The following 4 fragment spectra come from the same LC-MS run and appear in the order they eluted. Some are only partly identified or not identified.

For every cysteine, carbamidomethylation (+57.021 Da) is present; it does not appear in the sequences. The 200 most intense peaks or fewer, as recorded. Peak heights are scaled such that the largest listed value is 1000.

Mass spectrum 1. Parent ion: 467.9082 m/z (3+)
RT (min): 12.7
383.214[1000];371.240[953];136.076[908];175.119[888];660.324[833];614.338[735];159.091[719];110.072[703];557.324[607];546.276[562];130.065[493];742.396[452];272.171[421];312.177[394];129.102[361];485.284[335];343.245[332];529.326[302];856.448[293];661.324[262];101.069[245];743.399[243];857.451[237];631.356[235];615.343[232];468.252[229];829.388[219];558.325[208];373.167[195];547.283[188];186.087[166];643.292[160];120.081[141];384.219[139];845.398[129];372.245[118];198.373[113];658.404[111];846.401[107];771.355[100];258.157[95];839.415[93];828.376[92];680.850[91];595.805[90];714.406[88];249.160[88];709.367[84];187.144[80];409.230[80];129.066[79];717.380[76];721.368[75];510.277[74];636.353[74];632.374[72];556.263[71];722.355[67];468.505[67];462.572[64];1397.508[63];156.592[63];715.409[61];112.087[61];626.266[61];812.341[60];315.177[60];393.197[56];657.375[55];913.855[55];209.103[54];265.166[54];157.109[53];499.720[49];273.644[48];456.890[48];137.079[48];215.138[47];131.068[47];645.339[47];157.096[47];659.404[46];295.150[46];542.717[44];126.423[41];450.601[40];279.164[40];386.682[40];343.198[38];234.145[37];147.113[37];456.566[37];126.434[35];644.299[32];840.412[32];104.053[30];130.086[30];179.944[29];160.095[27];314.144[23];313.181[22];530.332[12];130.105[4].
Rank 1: RTIWGQNYAHR, probability 99%
PTMs: none
Molecular formula: C62H92N22O16
Precursor error: -2.4 ppm
Bond coverage: 9 of 10
Protein match: ATP synthase F0 (SMACR_00759, A0A8S8ZV72)
Organism: Sordaria macrospora
Order not shown by the fragments: R1-T2
Fragment ions:
| m/z | ion |
|---|---|
| 101.069 | imm. Q |
| 110.072 | imm. H |
| 112.087 | imm. R-NH3 |
| 136.076 | imm. Y |
| 137.079 | imm. Y isotope |
| 156.592 | y2(2+) |
| 157.109 | y1-H2O |
| 159.091 | imm. W |
| 160.095 | imm. W isotope |
| 175.119 | y1 |
| 186.087 | int. GQ |
| 187.144 | int. TI-CO |
| 209.103 | int. AH |
| 215.138 | int. TI |
| 258.157 | b2 |
| 273.644 | y4(2+) |
| 279.164 | b4(2+) |
| 295.150 | y2-NH3 |
| 312.177 | y2 |
| 313.181 | y2 isotope |
| 343.245 | a3 |
| 371.240 | b3 |
| 372.245 | b3 isotope |
| 383.214 | y3 |
| 384.219 | y3 isotope |
| 529.326 | a4 |
| 530.332 | a4 isotope |
| 546.276 | y4 |
| 547.283 | y4 isotope |
| 557.324 | b4 |
| 558.325 | b4 isotope |
| 614.338 | b5 |
| 615.343 | b5 isotope |
| 643.292 | y5-NH3 |
| 644.299 | y5-NH3 isotope |
| 660.324 | y5 |
| 661.324 | y5 isotope |
| 714.406 | a6 |
| 715.409 | a6 isotope |
| 742.396 | b6 |
| 743.399 | b6 isotope |
| 771.355 | y6-NH3 |
| 828.376 | y7-NH3 |
| 839.415 | b7-NH3 |
| 840.412 | b7-NH3 isotope |
| 845.398 | y7 |
| 846.401 | y7 isotope |
| 856.448 | b7 |
| 857.451 | b7 isotope |

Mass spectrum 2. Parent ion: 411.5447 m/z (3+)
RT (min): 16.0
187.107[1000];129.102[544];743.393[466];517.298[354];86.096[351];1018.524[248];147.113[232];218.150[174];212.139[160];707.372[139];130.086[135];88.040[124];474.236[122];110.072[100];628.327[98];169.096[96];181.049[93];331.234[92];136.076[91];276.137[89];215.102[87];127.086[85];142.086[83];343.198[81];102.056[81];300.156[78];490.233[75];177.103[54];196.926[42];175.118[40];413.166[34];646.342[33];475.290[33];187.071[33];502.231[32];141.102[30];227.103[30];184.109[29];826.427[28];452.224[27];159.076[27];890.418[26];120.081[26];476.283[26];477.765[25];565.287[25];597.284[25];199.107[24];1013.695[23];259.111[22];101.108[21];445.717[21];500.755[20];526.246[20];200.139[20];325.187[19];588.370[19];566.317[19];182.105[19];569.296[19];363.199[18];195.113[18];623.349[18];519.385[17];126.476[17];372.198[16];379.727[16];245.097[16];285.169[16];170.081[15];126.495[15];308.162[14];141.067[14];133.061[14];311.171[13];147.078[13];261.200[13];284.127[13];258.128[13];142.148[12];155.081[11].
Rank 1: DVKM(ox)PEGELAK, probability 99%
PTMs: oxidation on M4
Molecular formula: C52H89N13O19S
Precursor error: +0.3 ppm
Bond coverage: 8 of 10
Protein match: Eukaryotic translation initiation factor 5A (SMACR_01714, A0A8S9A1U8)
Organism: Sordaria macrospora
Order not shown by the fragments: D1-V2, G7-E8
Fragment ions:
| m/z | ion |
|---|---|
| 86.096 | imm. L/I |
| 88.040 | a1 |
| 101.108 | imm. K |
| 102.056 | imm. E |
| 129.102 | y1-H2O |
| 130.086 | y1-NH3 |
| 147.113 | y1 |
| 159.076 | int. EG-CO |
| 187.071 | int. EG |
| 187.107 | a2 |
| 199.107 | int. PE-CO |
| 200.139 | y2-H2O |
| 215.102 | b2 |
| 218.150 | y2 |
| 227.103 | int. PE |
| 245.097 | int. M(ox)P |
| 276.137 | int. KM(ox) |
| 300.156 | int. GEL |
| 325.187 | b3-H2O |
| 331.234 | y3 |
| 343.198 | b3 |
| 363.199 | y7-H2O(2+) |
| 372.198 | y7(2+) |
| 413.166 | int. PEGE |
| 445.717 | y8(2+) |
| 490.233 | b4 |
| 500.755 | y9-H2O(2+) |
| 502.231 | int. KM(ox)PE |
| 517.298 | y5 |
| 597.284 | int. PEGELA |
| 628.327 | y6-H2O |
| 646.342 | y6 |
| 743.393 | y7 |
| 826.427 | y8-CH4SO |
| 1018.524 | y9 |

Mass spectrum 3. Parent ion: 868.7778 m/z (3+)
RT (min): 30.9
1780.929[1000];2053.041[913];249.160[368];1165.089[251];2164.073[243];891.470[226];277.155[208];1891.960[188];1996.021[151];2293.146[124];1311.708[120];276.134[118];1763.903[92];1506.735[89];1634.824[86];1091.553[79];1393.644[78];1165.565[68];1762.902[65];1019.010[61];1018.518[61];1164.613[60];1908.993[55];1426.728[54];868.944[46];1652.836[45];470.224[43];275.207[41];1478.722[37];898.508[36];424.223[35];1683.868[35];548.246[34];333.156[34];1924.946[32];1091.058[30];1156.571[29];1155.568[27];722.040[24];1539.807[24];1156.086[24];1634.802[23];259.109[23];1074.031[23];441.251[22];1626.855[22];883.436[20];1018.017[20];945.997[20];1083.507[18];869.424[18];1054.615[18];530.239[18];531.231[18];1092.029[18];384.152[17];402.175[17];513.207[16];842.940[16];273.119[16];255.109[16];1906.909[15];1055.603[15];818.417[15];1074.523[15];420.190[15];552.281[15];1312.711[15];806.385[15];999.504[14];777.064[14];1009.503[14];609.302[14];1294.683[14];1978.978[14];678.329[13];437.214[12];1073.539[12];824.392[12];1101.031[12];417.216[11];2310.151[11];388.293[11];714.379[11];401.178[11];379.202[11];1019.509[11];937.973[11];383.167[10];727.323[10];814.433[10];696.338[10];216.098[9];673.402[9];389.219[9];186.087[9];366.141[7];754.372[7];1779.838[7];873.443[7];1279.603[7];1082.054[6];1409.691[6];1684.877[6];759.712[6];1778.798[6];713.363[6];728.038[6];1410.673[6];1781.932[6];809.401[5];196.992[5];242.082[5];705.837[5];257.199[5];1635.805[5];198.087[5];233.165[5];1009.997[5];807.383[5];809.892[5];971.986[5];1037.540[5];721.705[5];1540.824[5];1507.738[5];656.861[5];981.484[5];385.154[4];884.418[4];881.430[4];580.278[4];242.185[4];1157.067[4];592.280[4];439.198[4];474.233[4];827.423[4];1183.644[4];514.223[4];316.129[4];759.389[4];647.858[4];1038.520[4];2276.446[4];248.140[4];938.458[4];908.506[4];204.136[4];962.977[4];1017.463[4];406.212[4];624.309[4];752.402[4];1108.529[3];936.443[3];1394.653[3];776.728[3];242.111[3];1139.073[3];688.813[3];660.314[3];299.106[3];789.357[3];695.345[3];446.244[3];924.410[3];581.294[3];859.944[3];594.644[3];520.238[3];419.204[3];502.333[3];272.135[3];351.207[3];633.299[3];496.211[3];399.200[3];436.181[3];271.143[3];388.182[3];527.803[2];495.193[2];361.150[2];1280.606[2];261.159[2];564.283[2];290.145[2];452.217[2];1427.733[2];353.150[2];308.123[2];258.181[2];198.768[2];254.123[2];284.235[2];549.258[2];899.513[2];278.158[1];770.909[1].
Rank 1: YIFQGSQPGSIDQERPQGNNIKK, probability 99%
PTMs: none
Molecular formula: C113H178N34O37
Precursor error: +0.9 ppm
Bond coverage: 18 of 22
Protein match: Cupin type-1 domain-containing protein (SMACR_01555, A0A8S9A0E5)
Organism: Sordaria macrospora
Order not shown by the fragments: Y1-I2, P16-Q17, G18-N19
Fragment ions:
| m/z | ion |
|---|---|
| 186.087 | int. QG |
| 198.087 | int. SQ-H2O |
| 216.098 | int. SQ |
| 233.165 | int. IF-CO |
| 242.185 | int. IK |
| 248.140 | int. FQ-CO |
| 249.160 | a2 |
| 255.109 | int. QGS-H2O |
| 257.199 | y2-H2O |
| 258.181 | y2-NH3 |
| 261.159 | int. IF |
| 273.119 | int. QGS |
| 275.207 | y2 |
| 276.134 | int. FQ |
| 277.155 | b2 |
| 278.158 | b2 isotope |
| 333.156 | int. FQG |
| 388.293 | y3 |
| 389.219 | int. IFQ |
| 399.200 | int. GNNI |
| 401.178 | int. QGSQ |
| 406.212 | b3-H2O |
| 420.190 | int. FQGS |
| 424.223 | b3 |
| 441.251 | y8-NH3(2+) |
| 470.224 | int. PGSID |
| 502.333 | y4 |
| 527.803 | y9(2+) |
| 552.281 | b4 |
| 592.280 | b5-NH3 |
| 609.302 | b5 |
| 624.309 | int. PQGNNI |
| 673.402 | y6 |
| 678.329 | b6-H2O |
| 696.338 | b6 |
| 776.728 | y21(3+) |
| 806.385 | b7-H2O |
| 807.383 | b7-H2O isotope |
| 824.392 | b7 |
| 898.508 | y8 |
| 899.513 | y8 isotope |
| 945.997 | y17-H2O(2+) |
| 1018.017 | y19-H2O(2+) |
| 1018.518 | y19-NH3(2+) |
| 1054.615 | y9 |
| 1082.054 | y20-H2O(2+) |
| 1091.058 | y20(2+) |
| 1156.086 | y21-NH3(2+) |
| 1165.565 | b21(2+) |
| 1183.644 | y10 |
| 1294.683 | y11-NH3 |
| 1311.708 | y11 |
| 1312.711 | y11 isotope |
| 1426.728 | y12 |
| 1427.733 | y12 isotope |
| 1539.807 | y13 |
| 1626.855 | y14 |
| 1683.868 | y15 |
| 1684.877 | y15 isotope |
| 1762.902 | y16-H2O |
| 1763.903 | y16-NH3 |
| 1780.929 | y16 |
| 1781.932 | y16 isotope |
| 1891.960 | y17-NH3 |
| 1908.993 | y17 |
| 1978.978 | y18-NH3 |
| 1996.021 | y18 |
| 2053.041 | y19 |
| 2164.073 | y20-NH3 |
| 2310.151 | y21-H2O |

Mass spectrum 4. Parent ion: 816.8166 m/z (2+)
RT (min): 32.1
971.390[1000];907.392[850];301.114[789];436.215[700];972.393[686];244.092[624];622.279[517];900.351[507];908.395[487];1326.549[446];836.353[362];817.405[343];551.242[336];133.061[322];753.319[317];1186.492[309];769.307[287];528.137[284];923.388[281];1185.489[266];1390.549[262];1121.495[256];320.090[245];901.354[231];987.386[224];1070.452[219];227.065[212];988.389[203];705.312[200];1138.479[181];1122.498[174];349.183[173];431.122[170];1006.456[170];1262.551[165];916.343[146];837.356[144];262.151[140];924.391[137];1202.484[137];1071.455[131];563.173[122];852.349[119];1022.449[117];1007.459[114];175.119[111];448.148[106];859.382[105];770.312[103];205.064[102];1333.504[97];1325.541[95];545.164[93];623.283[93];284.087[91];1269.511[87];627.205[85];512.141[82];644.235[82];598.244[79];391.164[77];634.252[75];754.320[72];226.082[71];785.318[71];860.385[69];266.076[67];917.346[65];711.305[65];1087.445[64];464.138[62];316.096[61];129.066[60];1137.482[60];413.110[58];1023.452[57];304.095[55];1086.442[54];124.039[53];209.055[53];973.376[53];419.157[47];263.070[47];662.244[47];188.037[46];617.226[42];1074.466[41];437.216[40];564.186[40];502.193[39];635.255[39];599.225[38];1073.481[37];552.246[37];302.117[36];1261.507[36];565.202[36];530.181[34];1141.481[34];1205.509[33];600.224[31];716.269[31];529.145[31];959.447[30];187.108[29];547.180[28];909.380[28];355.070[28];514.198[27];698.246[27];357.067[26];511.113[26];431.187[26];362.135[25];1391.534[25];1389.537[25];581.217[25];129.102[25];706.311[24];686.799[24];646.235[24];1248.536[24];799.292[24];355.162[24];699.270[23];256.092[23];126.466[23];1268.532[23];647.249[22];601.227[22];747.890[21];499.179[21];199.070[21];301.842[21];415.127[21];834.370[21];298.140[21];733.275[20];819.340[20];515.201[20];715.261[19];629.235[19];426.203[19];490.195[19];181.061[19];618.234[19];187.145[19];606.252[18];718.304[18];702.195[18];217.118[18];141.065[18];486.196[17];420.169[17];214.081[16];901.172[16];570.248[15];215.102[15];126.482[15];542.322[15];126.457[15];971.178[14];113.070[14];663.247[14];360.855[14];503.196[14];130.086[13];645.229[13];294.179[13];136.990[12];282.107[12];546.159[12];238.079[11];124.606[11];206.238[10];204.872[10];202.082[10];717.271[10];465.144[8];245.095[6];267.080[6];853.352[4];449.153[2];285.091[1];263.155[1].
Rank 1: DQGM(ox)DVAM(ox)MADSSSR, probability 75%; or DQGM(ox)DVAMM(ox)ADSSSR, probability 25%
Protein match: V-type proton ATPase catalytic subunit A (SMACR_07533, A0A8S8ZUJ3)
Organism: Sordaria macrospora
Fragment ions for the first candidate:
| m/z | ion |
|---|---|
| 175.119 | y1 |
| 187.108 | int. DV-CO |
| 205.064 | int. GM(ox) |
| 215.102 | int. DV |
| 226.082 | b2-H2O |
| 227.065 | b2-NH3 |
| 244.092 | b2 |
| 245.095 | b2 isotope |
| 262.151 | y2 |
| 263.070 | int. M(ox)D |
| 263.155 | y2 isotope |
| 284.087 | b3-NH3 |
| 285.091 | b3-NH3 isotope |
| 301.114 | b3 |
| 302.117 | b3 isotope |
| 320.090 | int. GM(ox)D |
| 349.183 | y3 |
| 362.135 | int. M(ox)DV |
| 419.157 | int. GM(ox)DV |
| 431.122 | b4-NH3 |
| 436.215 | y4 |
| 437.216 | y4 isotope |
| 448.148 | b4 |
| 449.153 | b4 isotope |
| 465.144 | int. M(ox)MAD |
| 486.196 | y9(2+) |
| 499.179 | b5-CH4SO |
| 545.164 | b5-H2O |
| 551.242 | y5 |
| 552.246 | y5 isotope |
| 563.173 | b5 |
| 598.244 | b6-CH4SO |
| 622.279 | y6 |
| 623.283 | y6 isotope |
| 634.252 | a6 |
| 635.255 | a6 isotope |
| 644.235 | b6-H2O |
| 662.244 | b6 |
| 663.247 | b6 isotope |
| 733.275 | b7 |
| 753.319 | y7 |
| 754.320 | y7 isotope |
| 836.353 | y8-CH4SO |
| 837.356 | y8-CH4SO isotope |
| 900.351 | y8 |
| 901.354 | y8 isotope |
| 907.392 | y9-CH4SO |
| 908.395 | y9-CH4SO isotope |
| 971.390 | y9 |
| 972.393 | y9 isotope |
| 1006.456 | y10-CH4SO |
| 1007.459 | y10-CH4SO isotope |
| 1070.452 | y10 |
| 1071.455 | y10 isotope |
| 1121.495 | y11-CH4SO |
| 1122.498 | y11-CH4SO isotope |
| 1185.489 | y11 |
| 1186.492 | y11 isotope |
| 1325.541 | y13-CH4SO |
| 1389.537 | y13 |

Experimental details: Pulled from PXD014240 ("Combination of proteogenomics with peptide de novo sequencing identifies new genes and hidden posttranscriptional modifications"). Source organism: Sordaria macrospora. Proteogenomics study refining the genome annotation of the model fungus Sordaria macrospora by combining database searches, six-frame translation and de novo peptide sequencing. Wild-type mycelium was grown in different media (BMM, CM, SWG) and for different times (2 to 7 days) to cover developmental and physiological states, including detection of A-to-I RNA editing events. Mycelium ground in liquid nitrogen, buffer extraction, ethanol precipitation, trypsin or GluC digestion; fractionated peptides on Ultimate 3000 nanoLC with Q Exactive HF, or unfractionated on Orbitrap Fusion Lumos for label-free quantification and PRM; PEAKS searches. The sample: strain: R19027 (wild type); genotype: wild type; genome: PRJNA391581; material: mycelium; time: 7 days; medium: BMM liquid medium; method: trypsin digestion, pH 8. Enzyme used for proteolysis: trypsin.